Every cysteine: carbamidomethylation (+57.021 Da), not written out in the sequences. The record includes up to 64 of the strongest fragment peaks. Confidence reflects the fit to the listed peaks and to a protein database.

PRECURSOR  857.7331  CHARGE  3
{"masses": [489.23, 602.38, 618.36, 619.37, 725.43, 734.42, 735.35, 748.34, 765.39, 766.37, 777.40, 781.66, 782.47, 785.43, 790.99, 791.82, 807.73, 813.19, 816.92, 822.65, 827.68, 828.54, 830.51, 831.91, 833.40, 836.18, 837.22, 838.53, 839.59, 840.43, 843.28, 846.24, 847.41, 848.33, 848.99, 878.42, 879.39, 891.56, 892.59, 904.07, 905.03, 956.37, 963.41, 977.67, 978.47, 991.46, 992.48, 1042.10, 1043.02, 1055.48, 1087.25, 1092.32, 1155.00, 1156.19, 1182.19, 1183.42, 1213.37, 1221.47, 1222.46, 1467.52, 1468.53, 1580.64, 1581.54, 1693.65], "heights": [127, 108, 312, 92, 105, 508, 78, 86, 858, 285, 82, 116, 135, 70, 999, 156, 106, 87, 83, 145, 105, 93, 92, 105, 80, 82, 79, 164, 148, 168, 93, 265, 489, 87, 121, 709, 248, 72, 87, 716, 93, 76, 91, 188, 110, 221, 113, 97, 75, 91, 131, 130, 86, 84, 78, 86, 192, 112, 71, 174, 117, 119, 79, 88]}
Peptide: ISQSGEDM[Oxidation]VEEMDLIIFENDLK (0.85) / something else (0.15)
Mods: oxidation on M8
Theoretical neutral mass: 2570.1768 Da
Mass error: +0.3 ppm
Bonds covered: 9 of 21
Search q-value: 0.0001
Measured neutral mass: 2570.177 Da
Interpreted peaks: 489.23 y4+; 602.38 b11-H2O++ or b6+; 618.36 y5+; 619.37 y5+ M+1; 725.43 b13-H2O++; 734.42 b13++; 748.34 y6-NH3+; 765.39 y6+; 766.37 y6+ M+1; 790.99 b14++; 838.53 b15-H2O++; 847.41 b15++; 878.42 y7+; 879.39 y7+ M+1; 904.07 b16++; 963.41 b9+; 977.67 b17++; 991.46 y8+; 992.48 y8+ M+1; 1042.10 b18++; 1092.32 b10+; 1221.47 b11+; 1222.46 b11+ M+1; 1467.52 b13+; 1468.53 b13+ M+1; 1580.64 b14+; 1581.54 b14+ M+1; 1693.65 b15+

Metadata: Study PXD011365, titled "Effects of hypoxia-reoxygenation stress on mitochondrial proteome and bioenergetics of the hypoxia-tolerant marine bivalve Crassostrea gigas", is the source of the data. Species of origin: Magallana gigas. Experimental condition: material: gill mitochondria; extract: phosphoprotein-enriched mitochondrial proteins. Proteins were cut into peptides with trypsin. Tandem mass spectra were obtained by CID. The fragment scans are low resolution (about ±0.5 m/z).